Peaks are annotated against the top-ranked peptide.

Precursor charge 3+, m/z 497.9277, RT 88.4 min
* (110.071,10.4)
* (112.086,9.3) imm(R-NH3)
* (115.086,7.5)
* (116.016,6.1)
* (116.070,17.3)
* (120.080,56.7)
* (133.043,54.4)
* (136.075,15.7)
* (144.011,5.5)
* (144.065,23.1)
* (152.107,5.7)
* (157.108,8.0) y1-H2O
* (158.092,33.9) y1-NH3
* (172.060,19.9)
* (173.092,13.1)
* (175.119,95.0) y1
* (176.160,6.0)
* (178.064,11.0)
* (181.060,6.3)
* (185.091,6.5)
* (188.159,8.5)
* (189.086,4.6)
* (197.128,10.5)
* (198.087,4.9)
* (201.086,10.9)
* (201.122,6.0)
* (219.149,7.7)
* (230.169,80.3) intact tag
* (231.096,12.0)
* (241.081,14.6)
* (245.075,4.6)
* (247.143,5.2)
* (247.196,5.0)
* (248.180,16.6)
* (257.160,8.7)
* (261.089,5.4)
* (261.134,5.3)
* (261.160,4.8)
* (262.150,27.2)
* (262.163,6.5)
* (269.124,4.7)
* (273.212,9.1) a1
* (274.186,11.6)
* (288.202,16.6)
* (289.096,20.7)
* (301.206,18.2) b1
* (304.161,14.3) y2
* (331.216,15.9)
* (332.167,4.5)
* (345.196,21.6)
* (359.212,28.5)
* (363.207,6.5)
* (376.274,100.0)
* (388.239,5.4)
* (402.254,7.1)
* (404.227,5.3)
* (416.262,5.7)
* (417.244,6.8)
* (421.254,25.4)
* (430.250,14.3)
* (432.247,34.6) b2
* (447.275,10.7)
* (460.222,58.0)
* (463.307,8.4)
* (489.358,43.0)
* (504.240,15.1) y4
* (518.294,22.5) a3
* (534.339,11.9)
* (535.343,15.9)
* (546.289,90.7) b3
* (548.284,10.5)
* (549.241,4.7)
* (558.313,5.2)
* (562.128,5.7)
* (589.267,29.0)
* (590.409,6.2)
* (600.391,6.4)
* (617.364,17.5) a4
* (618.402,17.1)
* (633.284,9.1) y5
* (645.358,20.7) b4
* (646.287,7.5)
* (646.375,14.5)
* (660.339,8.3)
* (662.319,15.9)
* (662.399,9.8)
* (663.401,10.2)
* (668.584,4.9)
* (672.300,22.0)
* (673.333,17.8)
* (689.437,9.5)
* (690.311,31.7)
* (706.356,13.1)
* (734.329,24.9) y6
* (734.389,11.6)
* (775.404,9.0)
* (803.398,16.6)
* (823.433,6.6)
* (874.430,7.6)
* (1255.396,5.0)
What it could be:
  (tmt)-AMNVLTEAEER: 99%
Formula: C59[13C]4H107N16[15N]O22S
Explained intensity: 30%
Backbone bonds with an ion: 9 of 10
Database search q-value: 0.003
Protein match: Structural maintenance of chromosomes protein 2 (SMC2, O95347)
Location: 987-997
Protein's organism: Homo sapiens

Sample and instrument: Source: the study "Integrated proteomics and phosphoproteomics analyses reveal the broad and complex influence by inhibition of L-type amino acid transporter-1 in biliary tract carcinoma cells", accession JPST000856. The analysed material came from Homo sapiens. Conditions of this sample: strain: KKU-100; material: biliary tract cancer cells; extract: whole proteome. The digestion used trypsin. For these measurements the instrument was Q Exactive.